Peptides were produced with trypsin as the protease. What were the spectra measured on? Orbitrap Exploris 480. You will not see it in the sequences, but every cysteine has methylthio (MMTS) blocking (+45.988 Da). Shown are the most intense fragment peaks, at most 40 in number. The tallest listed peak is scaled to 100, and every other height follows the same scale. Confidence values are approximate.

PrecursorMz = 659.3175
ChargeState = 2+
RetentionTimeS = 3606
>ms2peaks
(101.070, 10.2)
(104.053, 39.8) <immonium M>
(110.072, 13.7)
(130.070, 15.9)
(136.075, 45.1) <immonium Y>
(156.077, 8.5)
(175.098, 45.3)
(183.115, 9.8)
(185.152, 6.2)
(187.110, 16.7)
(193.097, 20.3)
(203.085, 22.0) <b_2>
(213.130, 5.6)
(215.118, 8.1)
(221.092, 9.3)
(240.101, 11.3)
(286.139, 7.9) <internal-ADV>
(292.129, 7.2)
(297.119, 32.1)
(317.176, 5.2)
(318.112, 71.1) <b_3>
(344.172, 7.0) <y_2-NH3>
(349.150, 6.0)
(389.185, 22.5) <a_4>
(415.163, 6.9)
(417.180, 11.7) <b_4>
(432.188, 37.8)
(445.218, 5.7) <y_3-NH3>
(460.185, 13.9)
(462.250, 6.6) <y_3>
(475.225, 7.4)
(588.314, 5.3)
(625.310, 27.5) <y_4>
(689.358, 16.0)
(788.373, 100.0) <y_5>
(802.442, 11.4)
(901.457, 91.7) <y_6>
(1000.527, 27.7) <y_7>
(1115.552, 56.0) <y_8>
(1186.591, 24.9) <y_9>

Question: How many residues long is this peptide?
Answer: The peptide has 10 residues.

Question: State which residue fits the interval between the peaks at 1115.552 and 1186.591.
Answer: A gap of 71.039 fits alanine (A), residue mass 71.037.

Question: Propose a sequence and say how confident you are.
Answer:
1) MADVIYYTWR (very high, 99%)